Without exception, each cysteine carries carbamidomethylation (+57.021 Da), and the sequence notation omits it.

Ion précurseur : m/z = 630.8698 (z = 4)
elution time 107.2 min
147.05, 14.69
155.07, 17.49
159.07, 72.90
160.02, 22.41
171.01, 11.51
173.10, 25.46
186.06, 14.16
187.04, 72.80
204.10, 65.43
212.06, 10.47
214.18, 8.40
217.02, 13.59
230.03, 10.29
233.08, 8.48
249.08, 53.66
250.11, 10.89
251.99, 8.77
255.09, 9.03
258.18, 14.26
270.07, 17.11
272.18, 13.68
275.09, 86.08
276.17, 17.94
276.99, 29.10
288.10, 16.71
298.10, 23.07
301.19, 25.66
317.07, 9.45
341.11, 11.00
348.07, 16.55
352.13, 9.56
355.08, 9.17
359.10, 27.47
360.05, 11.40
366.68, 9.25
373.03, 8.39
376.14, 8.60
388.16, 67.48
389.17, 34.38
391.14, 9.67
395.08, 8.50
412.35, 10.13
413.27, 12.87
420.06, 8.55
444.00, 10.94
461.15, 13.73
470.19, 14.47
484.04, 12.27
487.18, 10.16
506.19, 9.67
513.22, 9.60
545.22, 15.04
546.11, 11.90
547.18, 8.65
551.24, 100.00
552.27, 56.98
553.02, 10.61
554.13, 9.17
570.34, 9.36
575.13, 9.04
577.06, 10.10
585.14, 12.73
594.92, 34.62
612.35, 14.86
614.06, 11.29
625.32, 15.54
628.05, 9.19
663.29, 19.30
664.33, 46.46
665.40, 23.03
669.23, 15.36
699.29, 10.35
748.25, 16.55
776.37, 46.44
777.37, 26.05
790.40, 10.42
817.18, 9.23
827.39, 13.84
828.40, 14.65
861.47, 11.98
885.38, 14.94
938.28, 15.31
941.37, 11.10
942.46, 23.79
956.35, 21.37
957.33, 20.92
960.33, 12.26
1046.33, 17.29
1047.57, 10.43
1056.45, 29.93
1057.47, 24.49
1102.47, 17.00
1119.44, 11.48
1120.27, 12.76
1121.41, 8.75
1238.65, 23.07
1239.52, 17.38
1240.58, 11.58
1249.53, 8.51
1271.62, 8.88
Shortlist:
* FDRPFLIAVVLKDTQSIIFLGK: 98%
Calculated mass: 2519.4516 Da | Share of listed intensity explained: 19% | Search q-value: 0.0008 | Observed mass: 2519.450 Da | Order taken from the database: F1-F5, I7-L11, K12-F19
Interpreted peaks:
m/z 147.05: y1
m/z 204.10: y2
m/z 317.07: y3
m/z 159.07: y3++
m/z 625.32: y11++
m/z 663.29: b5
m/z 776.37: b6
m/z 1271.62: b11
m/z 186.06: y2-H2O
m/z 187.04: y2-NH3
m/z 942.46: b8-H2O
m/z 391.14: a3

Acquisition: Protease for the digest: trypsin. Fragmentation method: HCD. Fragments were measured at unit resolution, so match them within 0.5 m/z.